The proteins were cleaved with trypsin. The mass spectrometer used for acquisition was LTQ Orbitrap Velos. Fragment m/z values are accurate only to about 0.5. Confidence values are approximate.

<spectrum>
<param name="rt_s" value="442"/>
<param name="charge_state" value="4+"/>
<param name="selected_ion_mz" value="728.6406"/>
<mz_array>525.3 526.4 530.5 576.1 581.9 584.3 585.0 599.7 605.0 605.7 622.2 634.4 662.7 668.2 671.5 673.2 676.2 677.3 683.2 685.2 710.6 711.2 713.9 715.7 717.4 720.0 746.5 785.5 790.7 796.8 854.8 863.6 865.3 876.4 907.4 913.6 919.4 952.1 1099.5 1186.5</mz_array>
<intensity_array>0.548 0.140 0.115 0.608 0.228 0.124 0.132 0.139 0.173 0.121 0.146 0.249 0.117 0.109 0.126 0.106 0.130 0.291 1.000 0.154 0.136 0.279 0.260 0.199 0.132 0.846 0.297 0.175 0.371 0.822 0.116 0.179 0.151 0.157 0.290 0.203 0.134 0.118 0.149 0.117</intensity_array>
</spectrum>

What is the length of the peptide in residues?
Number of residues: 24.

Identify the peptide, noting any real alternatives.
1. REERPENKKPVKPHSSFKPDNHVR - 99%

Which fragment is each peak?
y4 = 525.3 | y7 = 865.3 | y9 = 1099.5 | y10 = 1186.5 | y12^2 = 711.2 | y22^3 = 876.4 | y23^3 = 919.4 | b5 = 668.2 | b9^2 = 584.3 | b12^2 = 746.5 | b13^3 = 530.5 | b14^2 = 863.6 | b14^3 = 576.1 | b17^3 = 683.2 | b20^3 = 796.8 | y5-H2O = 622.2 | b15^2 or b23-H2O^3 = 907.4 | y4 M+1 = 526.4

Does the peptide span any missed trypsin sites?
2; cleavage was missed after R1 and K8.

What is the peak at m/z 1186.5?
The ion observed at m/z 1186.5 is y10. It represents the last 10 residues (SSFKPDNHVR), charge 1+.

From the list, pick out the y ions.
y4, y7, y9, y10, y12, y22 and y23.

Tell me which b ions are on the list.
b5, b9, b12, b13, b14, b17 and b20.